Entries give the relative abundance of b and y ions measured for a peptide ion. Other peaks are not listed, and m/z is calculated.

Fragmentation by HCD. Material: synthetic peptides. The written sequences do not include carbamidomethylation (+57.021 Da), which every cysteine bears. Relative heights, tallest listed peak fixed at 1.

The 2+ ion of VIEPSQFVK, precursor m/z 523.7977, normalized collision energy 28
{147.113, 0.170} y1
{213.160, 0.560} b2
{246.181, 0.030} y2
{304.674, 0.010} y5²⁺
{342.202, 0.110} b3
{353.200, 0.100} y6²⁺
{393.250, 0.060} y3
{474.263, 0.010} y8²⁺
{521.308, 0.030} y4
{608.340, 0.080} y5
{705.393, 1.000} y6
{834.436, 0.810} y7
{947.520, 0.090} y8

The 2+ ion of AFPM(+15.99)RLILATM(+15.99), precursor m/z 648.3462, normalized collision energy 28
{166.053, 0.510} y1
{219.113, 0.120} b2
{267.101, 0.580} y2
{338.138, 0.230} y3
{423.239, 0.020} b7²⁺
{451.222, 0.150} y4
{479.781, 0.030} b8²⁺
{515.299, 0.020} b9²⁺
{539.293, 1.000} y9²⁺
{564.306, 0.020} y5
{612.828, 0.030} y10²⁺
{619.302, 0.020} b5
{732.386, 0.030} b6
{833.491, 0.020} y7
{845.470, 0.190} b7
{958.554, 0.260} b8
{980.527, 0.020} y8
{1029.591, 0.260} b9
{1077.579, 0.310} y9
{1130.639, 0.110} b10

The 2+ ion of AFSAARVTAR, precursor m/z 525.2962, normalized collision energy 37
{175.119, 1.000} y1
{219.113, 0.571} b2
{246.156, 0.048} y2
{306.145, 0.238} b3
{347.204, 0.063} y3
{372.727, 0.063} y7²⁺
{377.182, 0.048} b4
{416.243, 0.127} y8²⁺
{446.272, 0.349} y4
{489.778, 0.159} y9²⁺
{604.320, 0.127} b6
{673.410, 0.048} y6
{804.436, 0.143} b8
{875.473, 0.206} b9

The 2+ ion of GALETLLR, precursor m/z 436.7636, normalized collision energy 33
{129.066, 0.090} b2
{175.119, 0.190} y1
{242.150, 0.100} b3
{288.203, 0.100} y2
{372.734, 0.010} y6²⁺
{401.287, 0.120} y3
{502.335, 0.860} y4
{631.377, 1.000} y5
{744.461, 0.360} y6

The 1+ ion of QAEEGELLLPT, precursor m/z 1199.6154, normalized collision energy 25
{217.118, 0.030} y2
{329.146, 0.030} b3
{330.202, 0.010} y3
{458.188, 0.050} b4
{515.210, 0.030} b5
{644.252, 0.140} b6
{757.336, 0.360} b7
{870.420, 1.000} b8
{983.504, 0.960} b9
{1080.557, 0.020} b10

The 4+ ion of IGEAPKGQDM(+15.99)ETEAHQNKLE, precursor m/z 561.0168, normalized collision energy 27
{148.060, 0.050} y1
{171.113, 0.110} b2
{261.145, 0.030} y2
{300.155, 0.040} b3
{371.193, 0.030} b4
{384.704, 0.010} y6²⁺
{420.222, 0.030} y7²⁺
{535.267, 0.020} y9²⁺
{591.941, 0.020} y15³⁺
{599.789, 0.020} y10²⁺
{624.292, 0.300} y16³⁺
{631.341, 0.010} y5
{647.971, 0.200} y17³⁺
{660.974, 0.060} b18³⁺
{673.306, 0.030} y11²⁺
{690.985, 0.230} y18³⁺
{698.669, 0.010} b19³⁺
{709.992, 1.000} y19³⁺
{768.400, 0.010} y6
{823.360, 0.030} y14²⁺
{935.934, 0.020} y16²⁺